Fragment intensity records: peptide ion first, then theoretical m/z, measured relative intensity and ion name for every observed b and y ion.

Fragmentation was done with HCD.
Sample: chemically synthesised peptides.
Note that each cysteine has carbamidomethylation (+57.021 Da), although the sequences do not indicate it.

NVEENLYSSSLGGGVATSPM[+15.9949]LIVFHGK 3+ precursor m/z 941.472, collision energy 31
[147.1128,11] [y1]
[204.1343,11] [y2]
[214.1186,100] [b2]
[343.1612,42] [b3]
[472.2038,12] [b4]
[488.2616,46] [y4]
[529.2968,38] [y9 2+]
[572.8128,11] [y10 2+]
[586.2467,9] [b5]
[587.3300,33] [y5]
[623.3367,7] [y11 2+]
[699.3308,32] [b6]
[700.4141,7] [y6]
[793.9216,12] [y16 2+]
[850.4636,8] [y17 2+]
[937.4957,8] [y19 2+]
[981.0117,10] [y20 2+]
[1057.5863,46] [y9]
[1062.5433,22] [y21 2+]
[1144.6183,35] [y10]
[1245.6660,31] [y11]
[1305.1494,9] [y25 2+]
[1316.7031,32] [y12]
[1586.8359,18] [y16]

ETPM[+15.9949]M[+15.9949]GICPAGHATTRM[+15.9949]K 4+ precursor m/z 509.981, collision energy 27
[147.1128,2] [y1]
[231.0975,3] [b2]
[362.5222,8] [y10 3+]
[415.8658,10] [y11 3+]
[430.7240,1] [y7 2+]
[459.2347,5] [y8 2+]
[472.5676,1] [y13 3+]
[494.7533,3] [y9 2+]
[521.5794,1] [y14 3+]
[543.2797,100] [y10 2+]
[551.2970,1] [y4]
[570.5912,1] [y15 3+]
[602.9421,23] [y16 3+]
[623.2950,53] [y11 2+]
[652.3447,1] [y5]
[679.2426,7] [b6]
[679.8370,3] [y12 2+]
[708.3477,3] [y13 2+]
[723.3818,3] [y6]
[781.8654,1] [y14 2+]
[792.3267,7] [b7]
[794.3336,1] [b15 2+]
[860.4407,1] [y7]
[917.4622,1] [y8]

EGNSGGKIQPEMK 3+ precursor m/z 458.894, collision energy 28
[147.1128,17] [y1]
[187.0713,4] [b2]
[252.6280,13] [y4 2+]
[278.1533,38] [y2]
[301.1143,3] [b3]
[373.1993,1] [y6 2+]
[407.1959,4] [y3]
[437.2468,9] [y7 2+]
[465.7575,23] [y8 2+]
[494.2682,75] [y9 2+]
[504.2487,100] [y4]
[537.7842,59] [y10 2+]
[549.2647,2] [b11 2+]
[594.8057,14] [y11 2+]
[623.3165,19] [y12 2+]
[632.3073,12] [y5]
[743.3682,2] [b8]
[745.3913,15] [y6]

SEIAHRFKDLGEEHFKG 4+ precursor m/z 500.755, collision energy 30
[204.1343,16] [y2]
[217.0819,65] [b2]
[244.6344,10] [y4 2+]
[309.1557,10] [y5 2+]
[330.1660,11] [b3]
[351.2027,14] [y3]
[458.7298,12] [y8 2+]
[488.2528,15] [y12 3+]
[533.9391,39] [y13 3+]
[557.6181,76] [y14 3+]
[595.3128,100] [y15 3+]
[617.3042,11] [y5]
[638.3270,10] [y16 3+]
[692.3544,22] [b12 2+]
[803.3682,18] [y7]
[835.9235,9] [y14 2+]

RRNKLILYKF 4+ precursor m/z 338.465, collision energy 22
[166.0863,18] [y1]
[214.1299,3] [b3 2+]
[223.4820,15] [b5 3+]
[229.1259,3] [y3 2+]
[261.1767,46] [b6 3+]
[278.1773,39] [b4 2+]
[285.6679,23] [y4 2+]
[294.1812,50] [y2]
[298.8714,10] [b7 3+]
[334.7194,67] [b5 2+]
[342.2100,2] [y5 2+]
[391.2614,100] [b6 2+]
[395.9241,4] [b9 3+]
[447.8034,25] [b7 2+]
[457.2445,86] [y3]
[529.3351,56] [b8 2+]
[570.3286,62] [y4]
[683.4127,9] [y5]